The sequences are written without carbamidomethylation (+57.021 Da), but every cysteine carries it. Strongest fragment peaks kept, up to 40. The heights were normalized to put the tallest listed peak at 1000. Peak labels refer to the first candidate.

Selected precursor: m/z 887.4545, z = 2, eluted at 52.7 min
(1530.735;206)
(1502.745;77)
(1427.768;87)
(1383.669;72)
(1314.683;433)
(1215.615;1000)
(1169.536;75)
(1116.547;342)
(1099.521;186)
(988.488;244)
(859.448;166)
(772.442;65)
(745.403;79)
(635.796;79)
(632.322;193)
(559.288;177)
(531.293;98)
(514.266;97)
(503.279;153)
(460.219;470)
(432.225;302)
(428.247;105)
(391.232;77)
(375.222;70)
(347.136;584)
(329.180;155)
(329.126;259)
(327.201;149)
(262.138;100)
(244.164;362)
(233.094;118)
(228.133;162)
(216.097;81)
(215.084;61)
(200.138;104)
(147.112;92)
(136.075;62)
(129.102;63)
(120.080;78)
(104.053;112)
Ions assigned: y1 +K 147.112, y2 +D 262.138, y3 +L 375.222, y4 +Q 503.279, y5 +E 632.322, y6 +I 745.403, y7 +N 859.448, y8 +E 988.488, y9 +Q 1116.547, y10 +V 1215.615, y11 +V 1314.683, y12 +L 1427.768, b2 +MT 233.094, b3 +N 347.136, b4 +L 460.219, b5 +V 559.288, y1-H2O 129.102, y9-NH3 1099.521, b2-H2O 215.084, b3-H2O 329.126, a4 432.225, a5 531.293, int NL-CO 200.138, int TN 216.097, int NL 228.133, int NLV 327.201, int TNL 329.180, int TNLV 428.247, imm M 104.053
Rank 1: MTNLVVQENIEQLDK
Assignment confidence: 0.99
Chemical formula: C75H128N20O27S
Error: -1.9 ppm
From protein: Reticulocalbin-3 (LOC116295890, A0A6P8HTJ0)
Protein positions: 191-205
Measured neutral mass: 1772.894 Da
Residues whose order the peaks leave open: M1-T2

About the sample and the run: The specimen is from Actinia fragacea. The sample: extract: SDT buffer protein extract, trypsin digest. Proteolysis was carried out with trypsin. The instrument was Q Exactive HF.